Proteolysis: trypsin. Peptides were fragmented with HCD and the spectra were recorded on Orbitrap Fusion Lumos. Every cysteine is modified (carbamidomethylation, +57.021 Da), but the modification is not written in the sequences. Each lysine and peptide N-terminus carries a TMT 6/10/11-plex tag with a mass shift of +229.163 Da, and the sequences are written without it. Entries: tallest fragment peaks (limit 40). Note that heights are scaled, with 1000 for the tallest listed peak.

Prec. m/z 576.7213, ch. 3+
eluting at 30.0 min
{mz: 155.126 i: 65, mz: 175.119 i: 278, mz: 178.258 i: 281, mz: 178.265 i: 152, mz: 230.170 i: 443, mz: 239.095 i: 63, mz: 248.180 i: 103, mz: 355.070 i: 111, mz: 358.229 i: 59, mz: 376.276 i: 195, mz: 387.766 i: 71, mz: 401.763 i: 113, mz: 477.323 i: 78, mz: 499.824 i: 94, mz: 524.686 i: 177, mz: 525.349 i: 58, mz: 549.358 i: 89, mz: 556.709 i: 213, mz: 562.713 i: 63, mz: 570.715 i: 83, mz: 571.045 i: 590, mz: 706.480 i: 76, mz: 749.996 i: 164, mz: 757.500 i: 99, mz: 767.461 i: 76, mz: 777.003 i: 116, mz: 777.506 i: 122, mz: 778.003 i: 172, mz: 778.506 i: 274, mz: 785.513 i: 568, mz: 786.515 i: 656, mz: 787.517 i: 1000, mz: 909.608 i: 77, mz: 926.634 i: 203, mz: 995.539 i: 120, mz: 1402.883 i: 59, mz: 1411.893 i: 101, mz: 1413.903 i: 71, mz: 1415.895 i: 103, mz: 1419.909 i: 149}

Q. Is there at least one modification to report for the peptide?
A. Modifications to report: none.

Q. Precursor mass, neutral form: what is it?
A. Result 1727.142 Da; calc: (m/z − 1.00728) × 3.

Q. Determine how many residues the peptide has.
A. Number of residues: 9.

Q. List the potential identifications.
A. SQKPVVVKR (confidence 99%)

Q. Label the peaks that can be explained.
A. 175.119 y1; 230.170 cleaved tag; 401.763 b3^2; 499.824 b5^2; 549.358 b6^2; 570.715 prec-H2O^3; 571.045 prec-NH3^3; 706.480 y8^2; 909.608 y6-NH3; 926.634 y6

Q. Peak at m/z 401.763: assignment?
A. Assignment for m/z 401.763: b3^2, i.e. the first 3 residues (SQK), charge 2+.

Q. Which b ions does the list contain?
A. b3, b5 and b6.

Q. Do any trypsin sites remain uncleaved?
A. No cut occurred after K8, so the count is 1.

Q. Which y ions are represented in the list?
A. y1, y6 and y8.